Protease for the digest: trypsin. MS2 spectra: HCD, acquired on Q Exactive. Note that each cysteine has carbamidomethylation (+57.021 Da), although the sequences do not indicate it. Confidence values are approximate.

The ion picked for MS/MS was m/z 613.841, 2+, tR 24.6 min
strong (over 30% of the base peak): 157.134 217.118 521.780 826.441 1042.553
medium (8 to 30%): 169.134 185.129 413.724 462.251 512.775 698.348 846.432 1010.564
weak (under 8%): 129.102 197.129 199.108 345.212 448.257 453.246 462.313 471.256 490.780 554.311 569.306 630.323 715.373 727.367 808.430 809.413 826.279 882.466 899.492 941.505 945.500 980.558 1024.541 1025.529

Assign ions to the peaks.
y2 = 217.118, y3 = 345.212, y7 = 846.432, y8 = 945.500, y9 = 1042.553, y9(2+) = 521.780, b2 = 185.129, b8 = 882.466, b9 = 1010.564, b10(2+) = 554.311, y2-H2O = 199.108, y9-H2O = 1024.541, y9-NH3 = 1025.529, y9-H2O(2+) = 512.775, a2 = 157.134, int(PV-CO) = 169.134, int(PV) = 197.129, int(PVSRE) = 569.306, int(PVSREE) = 698.348

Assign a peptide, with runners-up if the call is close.
AIPVSREEKPT, 0.99

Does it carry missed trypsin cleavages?
1, C-terminal to R6.

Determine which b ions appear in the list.
b2, b8, b9 and b10.

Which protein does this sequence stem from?
Alpha-crystallin A chain (CRYAA, P02489), residues 158 to 168.

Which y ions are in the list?
y2, y3, y7, y8 and y9.